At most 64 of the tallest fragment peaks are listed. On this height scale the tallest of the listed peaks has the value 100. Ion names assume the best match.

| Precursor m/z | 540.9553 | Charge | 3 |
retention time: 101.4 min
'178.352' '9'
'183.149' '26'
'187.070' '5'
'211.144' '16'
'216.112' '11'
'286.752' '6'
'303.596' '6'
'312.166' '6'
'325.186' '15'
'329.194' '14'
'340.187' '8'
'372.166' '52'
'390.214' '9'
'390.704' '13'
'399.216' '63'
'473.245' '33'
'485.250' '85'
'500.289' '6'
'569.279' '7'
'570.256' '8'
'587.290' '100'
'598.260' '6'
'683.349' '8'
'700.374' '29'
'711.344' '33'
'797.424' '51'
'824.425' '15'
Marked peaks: int IP-CO at 183.149, int IP at 211.144, a1+ at 216.112, y3-NH3+ at 312.166, int PLN at 325.186, y3+ at 329.194, int IPE at 340.187, b2+ at 372.166, y8-H2O++ at 390.214, y8-NH3++ at 390.704, y8++ at 399.216, y5+ at 473.245, b3+ at 485.250, y6-H2O+ at 569.279, y6-NH3+ at 570.256, y6+ at 587.290, y7-NH3+ at 683.349, y7+ at 700.374, b5+ at 711.344, y8+ at 797.424, b6+ at 824.425
Possible identities:
- [Carbamidomethyl]-WQIPEIPLNGSPGR: moderate
Neutral mass: 1619.844 Da

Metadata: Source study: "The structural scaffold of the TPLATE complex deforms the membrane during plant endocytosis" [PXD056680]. Origin (species): Arabidopsis thaliana. The protease here was trypsin.